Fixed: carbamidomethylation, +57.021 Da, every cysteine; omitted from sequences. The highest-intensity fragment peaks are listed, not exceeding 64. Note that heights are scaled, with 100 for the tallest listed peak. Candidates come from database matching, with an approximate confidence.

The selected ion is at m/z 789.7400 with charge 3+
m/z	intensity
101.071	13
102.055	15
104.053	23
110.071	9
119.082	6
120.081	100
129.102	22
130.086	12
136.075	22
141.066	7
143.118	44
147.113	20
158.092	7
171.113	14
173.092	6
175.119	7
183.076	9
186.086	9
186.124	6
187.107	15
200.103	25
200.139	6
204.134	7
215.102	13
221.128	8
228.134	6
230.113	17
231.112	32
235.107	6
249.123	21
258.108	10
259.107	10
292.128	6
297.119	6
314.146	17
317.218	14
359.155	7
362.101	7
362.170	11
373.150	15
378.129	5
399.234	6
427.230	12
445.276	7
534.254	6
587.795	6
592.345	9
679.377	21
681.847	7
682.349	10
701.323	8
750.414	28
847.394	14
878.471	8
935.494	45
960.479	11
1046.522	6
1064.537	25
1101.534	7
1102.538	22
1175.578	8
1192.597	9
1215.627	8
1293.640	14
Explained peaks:
101.071,imm(Q)
102.055,imm(E)
120.081,imm(F)
129.102,y1-H2O
130.086,y1-NH3
136.075,imm(Y)
143.118,int. GL-CO
147.113,y1
158.092,int. GQ-CO
171.113,int. GL
183.076,b2-NH3
186.086,int. GQ
200.103,b2
200.139,int. NL-CO
228.134,int. NL
230.113,int. TQ
235.107,int. SF
258.108,int. QE
292.128,int. YQ
297.119,b3-NH3
314.146,b3
317.218,y3
359.155,int. TQE
399.234,a4
427.230,b4
445.276,y4
534.254,int. LYQE
587.795,y11-H2O++
592.345,y5
679.377,y6
701.323,b6-NH3
750.414,y7
847.394,b7
878.471,y8
935.494,y9
960.479,b8
1046.522,y10-H2O
1064.537,y10
1175.578,y11-NH3
1192.597,y11
1293.640,y12
Potential peptides:
- AQNLYQELLTQEGQASFQGLK selected as M+1 - 0.90
Share of listed intensity explained: 71%
Protein: Apolipoprotein B-100 (APOB, P04114)
Taxon: Homo sapiens
Measured neutral mass: 2366.198 Da (M+1 peak)

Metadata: Sample source (organism): Homo sapiens. Sample conditions: material: blood plasma; clinical group: obesity; extract: undepleted plasma digest. Protein cleavage by trypsin. The method of fragmentation was HCD.